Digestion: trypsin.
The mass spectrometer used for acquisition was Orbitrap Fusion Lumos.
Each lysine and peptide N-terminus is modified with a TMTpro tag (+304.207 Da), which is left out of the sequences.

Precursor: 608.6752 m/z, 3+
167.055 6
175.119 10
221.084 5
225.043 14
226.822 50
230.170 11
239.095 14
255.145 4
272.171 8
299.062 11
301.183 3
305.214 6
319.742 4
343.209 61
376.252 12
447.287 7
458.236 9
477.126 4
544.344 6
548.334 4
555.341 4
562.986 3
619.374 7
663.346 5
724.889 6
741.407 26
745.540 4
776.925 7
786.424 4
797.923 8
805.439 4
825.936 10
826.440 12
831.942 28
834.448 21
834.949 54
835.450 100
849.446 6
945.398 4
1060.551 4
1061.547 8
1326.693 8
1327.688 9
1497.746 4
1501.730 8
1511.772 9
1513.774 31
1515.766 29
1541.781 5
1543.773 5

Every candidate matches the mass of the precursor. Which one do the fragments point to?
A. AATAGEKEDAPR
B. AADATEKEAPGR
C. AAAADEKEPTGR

(A)

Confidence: 99%
Annotation: 175.119: y1; 255.145: y2-NH3; 272.171: y2; 305.214: tag ion; 343.209: y3; 376.252: b1; 447.287: b2; 458.236: y4; 548.334: b3; 619.374: b4; 724.889: y11 2+; 741.407: b9 2+; 776.925: b10 2+; 805.439: b6